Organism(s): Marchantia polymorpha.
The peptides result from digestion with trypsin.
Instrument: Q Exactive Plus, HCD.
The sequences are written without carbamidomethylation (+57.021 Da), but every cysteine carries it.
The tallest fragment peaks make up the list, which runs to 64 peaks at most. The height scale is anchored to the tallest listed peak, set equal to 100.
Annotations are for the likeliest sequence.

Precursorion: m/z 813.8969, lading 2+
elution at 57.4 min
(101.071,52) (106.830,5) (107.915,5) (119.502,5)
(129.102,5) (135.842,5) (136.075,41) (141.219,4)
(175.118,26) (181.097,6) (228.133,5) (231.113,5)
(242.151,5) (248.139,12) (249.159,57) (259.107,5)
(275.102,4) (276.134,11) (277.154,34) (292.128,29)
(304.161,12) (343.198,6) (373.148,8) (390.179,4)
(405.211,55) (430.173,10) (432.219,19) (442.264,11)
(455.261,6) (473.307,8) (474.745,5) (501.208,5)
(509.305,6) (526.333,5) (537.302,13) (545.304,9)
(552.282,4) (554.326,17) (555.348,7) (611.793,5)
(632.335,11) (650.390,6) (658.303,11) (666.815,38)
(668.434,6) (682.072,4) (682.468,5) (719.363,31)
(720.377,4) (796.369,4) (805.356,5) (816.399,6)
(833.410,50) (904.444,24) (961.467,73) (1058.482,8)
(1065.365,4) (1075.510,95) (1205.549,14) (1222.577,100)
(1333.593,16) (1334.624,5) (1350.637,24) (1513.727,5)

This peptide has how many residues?
It contains 14 residues.

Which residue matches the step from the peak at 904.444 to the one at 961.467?
The interval measures 57.023 and matches glycine (G), residue mass 57.021.

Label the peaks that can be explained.
y11 (1222.58) | y10 (1075.51) | y9 (961.47) | a2 (249.16) | b3 (405.21) | imm(Q) (101.07) | y7 (833.41) | imm(Y) (136.08) | y12-H2O 2+ (666.82) | b2 (277.15) | y6 (719.36) | int. YQ (292.13) | y1 (175.12) | y12 (1350.64) | y8 (904.44) | y3 (432.22) | y11-NH3 (1205.55) | int. QF-CO (248.14) | y2 (304.16) | int. QF (276.13) | y5 (632.34) | y4 (545.30) | y10-NH3 (1058.48) | int. IQ (242.15) | y11 2+ (611.79) | int. QFN (390.18) | b4 (552.28)

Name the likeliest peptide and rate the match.
IYQFNGANSSIQER [very high, 99%]

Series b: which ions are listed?
b2, b3 and b4.